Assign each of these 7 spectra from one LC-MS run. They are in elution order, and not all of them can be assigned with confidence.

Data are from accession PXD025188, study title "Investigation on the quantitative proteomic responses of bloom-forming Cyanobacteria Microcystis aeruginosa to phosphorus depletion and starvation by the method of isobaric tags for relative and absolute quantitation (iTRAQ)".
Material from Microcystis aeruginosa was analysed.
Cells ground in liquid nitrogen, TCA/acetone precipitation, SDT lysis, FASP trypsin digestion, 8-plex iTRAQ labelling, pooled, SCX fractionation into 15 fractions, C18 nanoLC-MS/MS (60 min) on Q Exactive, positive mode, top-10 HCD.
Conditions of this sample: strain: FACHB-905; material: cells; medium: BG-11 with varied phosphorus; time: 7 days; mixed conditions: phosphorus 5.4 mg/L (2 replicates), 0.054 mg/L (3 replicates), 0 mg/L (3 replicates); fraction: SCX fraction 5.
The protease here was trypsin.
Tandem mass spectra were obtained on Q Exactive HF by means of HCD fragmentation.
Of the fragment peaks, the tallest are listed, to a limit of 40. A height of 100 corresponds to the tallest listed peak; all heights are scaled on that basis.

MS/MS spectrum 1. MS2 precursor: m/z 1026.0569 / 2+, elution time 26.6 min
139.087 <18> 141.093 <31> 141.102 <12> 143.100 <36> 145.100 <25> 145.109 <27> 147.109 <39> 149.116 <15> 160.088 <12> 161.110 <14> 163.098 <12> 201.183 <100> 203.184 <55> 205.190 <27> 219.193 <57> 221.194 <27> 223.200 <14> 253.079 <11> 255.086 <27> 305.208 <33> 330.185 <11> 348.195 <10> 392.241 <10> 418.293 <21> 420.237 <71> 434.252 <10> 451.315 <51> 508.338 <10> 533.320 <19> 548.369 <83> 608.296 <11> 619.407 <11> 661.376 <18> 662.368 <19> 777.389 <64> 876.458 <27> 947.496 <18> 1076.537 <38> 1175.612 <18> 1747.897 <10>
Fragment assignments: 392.241 is a1 | 420.237 is b1 | 451.315 is y1 | 533.320 is b2 | 548.369 is y2 | 619.407 is y3 | 662.368 is b3 | 777.389 is b4 | 876.458 is b5 | 947.496 is b6 | 1076.537 is b7 | 1175.612 is b8
Peptide call: [iTRAQ8plex]-DLQ[Deamidated]DVAEVQ[Deamidated]QAPK[iTRAQ8plex] (prob. 40%) / [iTRAQ8plex]-DLQ[Deamidated]DVAEVQQ[Deamidated]APK[iTRAQ8plex] (prob. 40%) / [iTRAQ8plex]-DLQ[Deamidated]DVAEVQQAPK[iTRAQ8plex] via the M+1 peak (prob. 15%)
Protein: Translation initiation factor IF-3 (infC, B0JKQ1)

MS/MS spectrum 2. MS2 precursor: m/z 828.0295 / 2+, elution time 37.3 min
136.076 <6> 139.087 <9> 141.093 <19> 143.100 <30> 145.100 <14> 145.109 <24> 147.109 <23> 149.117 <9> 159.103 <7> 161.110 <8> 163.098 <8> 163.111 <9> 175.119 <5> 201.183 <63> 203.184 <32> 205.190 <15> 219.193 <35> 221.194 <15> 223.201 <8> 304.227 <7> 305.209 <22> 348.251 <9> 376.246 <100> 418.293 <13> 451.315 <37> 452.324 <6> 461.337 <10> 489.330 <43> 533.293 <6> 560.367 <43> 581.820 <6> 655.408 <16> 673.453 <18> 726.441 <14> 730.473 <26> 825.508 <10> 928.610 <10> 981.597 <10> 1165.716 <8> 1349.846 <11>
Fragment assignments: 305.209 is cleaved tag | 348.251 is a1 | 376.246 is b1 | 451.315 is y1 | 461.337 is a2 | 489.330 is b2 | 560.367 is b3 | 655.408 is y3 | 673.453 is b4 | 726.441 is y4 | 730.473 is b5 | 825.508 is y5 | 928.610 is b7 | 981.597 is y7 | 1165.716 is y9
Peptide call: [iTRAQ8plex]-AIALGVVAGFK[iTRAQ8plex] via the M+1 peak (prob. 99%)
Bond coverage: 9 of 10 | Protein: SLH domain-containing protein (MAE_43600, B0JSM4)

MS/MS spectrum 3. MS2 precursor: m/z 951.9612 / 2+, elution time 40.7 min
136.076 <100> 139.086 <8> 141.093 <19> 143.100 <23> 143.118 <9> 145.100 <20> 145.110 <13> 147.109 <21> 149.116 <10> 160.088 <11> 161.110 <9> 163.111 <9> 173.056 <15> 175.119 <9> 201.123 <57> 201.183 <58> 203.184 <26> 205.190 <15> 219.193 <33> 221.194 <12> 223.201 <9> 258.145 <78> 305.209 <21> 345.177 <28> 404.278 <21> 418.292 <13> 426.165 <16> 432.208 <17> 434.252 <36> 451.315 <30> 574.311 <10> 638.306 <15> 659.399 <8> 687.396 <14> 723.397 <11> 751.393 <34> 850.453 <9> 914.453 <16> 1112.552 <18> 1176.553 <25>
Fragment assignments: 136.076 is immonium Y | 201.123 is y2-18 | 258.145 is y3-18 | 305.209 is cleaved tag | 345.177 is y4-18 | 426.165 is internal YFD | 432.208 is y5-18 | 434.252 is b1 | 574.311 is b3-64 | 638.306 is b3 | 687.396 is b4-64 | 723.397 is a4 | 751.393 is b4 | 850.453 is b5-64 | 914.453 is b5 | 1112.552 is b7-64 | 1176.553 is b7
Peptide call: [iTRAQ8plex]-EM[Oxidation]GIYFDYISSGLS via the M+1 peak (prob. 65%)

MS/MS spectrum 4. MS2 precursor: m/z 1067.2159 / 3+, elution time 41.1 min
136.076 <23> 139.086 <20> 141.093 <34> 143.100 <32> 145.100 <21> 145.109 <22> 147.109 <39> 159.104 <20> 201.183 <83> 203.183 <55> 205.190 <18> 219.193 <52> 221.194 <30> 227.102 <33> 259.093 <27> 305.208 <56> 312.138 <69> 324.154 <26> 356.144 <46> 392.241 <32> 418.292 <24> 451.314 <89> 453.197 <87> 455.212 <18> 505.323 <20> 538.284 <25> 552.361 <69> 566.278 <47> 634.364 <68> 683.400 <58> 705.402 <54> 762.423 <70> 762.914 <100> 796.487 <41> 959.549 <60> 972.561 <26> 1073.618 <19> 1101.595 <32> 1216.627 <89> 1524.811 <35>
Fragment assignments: 136.076 is immonium Y | 227.102 is internal EP | 305.208 is cleaved tag | 324.154 is internal EPP | 356.144 is internal PEE | 392.241 is b1 | 451.314 is y1 | 453.197 is internal EPPE | 455.212 is internal PLED | 505.323 is b2 | 552.361 is y2 | 566.278 is internal PPEEI | 634.364 is b3 | 683.400 is y3 | 705.402 is b4 | 762.423 is b5 | 762.914 is y10^2 | 796.487 is y4 | 959.549 is y5 | 972.561 is b7 | 1101.595 is b8 | 1216.627 is b9 | 1524.811 is y10
Peptide call: [iTRAQ8plex]-SIEAGPLEDPMTEPPEEIYLMTK[iTRAQ8plex] via the M+1 peak (prob. 99%)
Bond coverage: 14 of 22 | Protein: Argininosuccinate synthase (argG, B0JM14)

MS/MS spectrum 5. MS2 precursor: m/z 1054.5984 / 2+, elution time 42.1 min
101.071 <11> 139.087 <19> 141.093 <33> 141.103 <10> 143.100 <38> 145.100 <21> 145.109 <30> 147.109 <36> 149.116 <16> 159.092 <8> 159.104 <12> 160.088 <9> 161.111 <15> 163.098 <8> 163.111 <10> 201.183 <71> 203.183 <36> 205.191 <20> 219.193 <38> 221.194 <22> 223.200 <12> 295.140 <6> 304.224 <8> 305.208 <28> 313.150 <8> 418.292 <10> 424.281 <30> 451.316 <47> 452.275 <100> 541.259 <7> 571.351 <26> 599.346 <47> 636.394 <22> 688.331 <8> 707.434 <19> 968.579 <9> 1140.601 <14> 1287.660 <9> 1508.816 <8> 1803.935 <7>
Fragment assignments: 101.071 is immonium Q | 295.140 is internal PSQ-18 | 313.150 is internal PSQ | 424.281 is a1 | 451.316 is y1 | 452.275 is b1 | 541.259 is internal PSQLD | 571.351 is a2 | 599.346 is b2 | 636.394 is y3 | 688.331 is internal PSQLDF | 707.434 is y4
Peptide call: [iTRAQ8plex]-FFPSQLDFIAGQK[iTRAQ8plex] via the M+2 peak (prob. 50%) / [iTRAQ8plex]-FFPSQ[Deamidated]LDFIAGQK[iTRAQ8plex] via the M+1 peak (prob. 25%)
Deamidation and a 13C precursor both add about 1 Da.

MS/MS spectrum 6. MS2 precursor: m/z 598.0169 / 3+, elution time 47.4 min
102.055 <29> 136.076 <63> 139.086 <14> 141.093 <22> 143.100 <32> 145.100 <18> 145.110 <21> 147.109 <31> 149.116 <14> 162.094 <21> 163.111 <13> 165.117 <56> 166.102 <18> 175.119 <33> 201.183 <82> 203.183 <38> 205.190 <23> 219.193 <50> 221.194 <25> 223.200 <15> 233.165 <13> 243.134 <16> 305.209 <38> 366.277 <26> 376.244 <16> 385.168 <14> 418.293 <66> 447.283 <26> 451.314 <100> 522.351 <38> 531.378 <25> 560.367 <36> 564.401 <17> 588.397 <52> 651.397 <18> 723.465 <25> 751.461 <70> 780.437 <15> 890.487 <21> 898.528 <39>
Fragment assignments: 102.055 is immonium E | 136.076 is immonium Y | 305.209 is cleaved tag | 418.293 is b1 | 451.314 is y1 | 522.351 is y2 | 531.378 is b2 | 588.397 is b3 | 651.397 is y3 | 723.465 is a4 | 751.461 is b4 | 780.437 is y4 | 898.528 is b5
Peptide call: [iTRAQ8plex]-ILGYFIEEAK[iTRAQ8plex] via the M+1 peak (prob. 99%)
Bond coverage: 9 of 9 | Protein: Two-component sensor histidine kinase (MAE_39190, B0JQ17)

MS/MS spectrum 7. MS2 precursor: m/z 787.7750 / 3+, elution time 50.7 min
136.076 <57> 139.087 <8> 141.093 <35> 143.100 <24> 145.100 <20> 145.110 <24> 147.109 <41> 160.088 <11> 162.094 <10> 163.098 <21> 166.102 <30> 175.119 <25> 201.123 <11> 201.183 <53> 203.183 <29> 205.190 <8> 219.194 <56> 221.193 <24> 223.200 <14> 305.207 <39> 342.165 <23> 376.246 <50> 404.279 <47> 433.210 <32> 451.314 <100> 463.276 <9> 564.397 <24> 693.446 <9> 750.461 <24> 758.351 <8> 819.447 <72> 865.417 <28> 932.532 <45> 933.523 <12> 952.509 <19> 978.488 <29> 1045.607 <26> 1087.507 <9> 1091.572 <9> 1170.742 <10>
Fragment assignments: 136.076 is immonium Y | 305.207 is cleaved tag | 376.246 is b1 | 451.314 is y1 | 463.276 is b2 | 564.397 is y2 | 693.446 is y3 | 750.461 is y4 | 819.447 is b5 | 932.532 is b6 | 952.509 is y6 | 1045.607 is b7
Peptide call: [iTRAQ8plex]-ASLQDLLYSLSDGELK[iTRAQ8plex] via the M+1 peak (prob. 99%)
Bond coverage: 10 of 15 | Protein: CRISPR-associated protein Csc3 (MAE_30700, B0JKV3)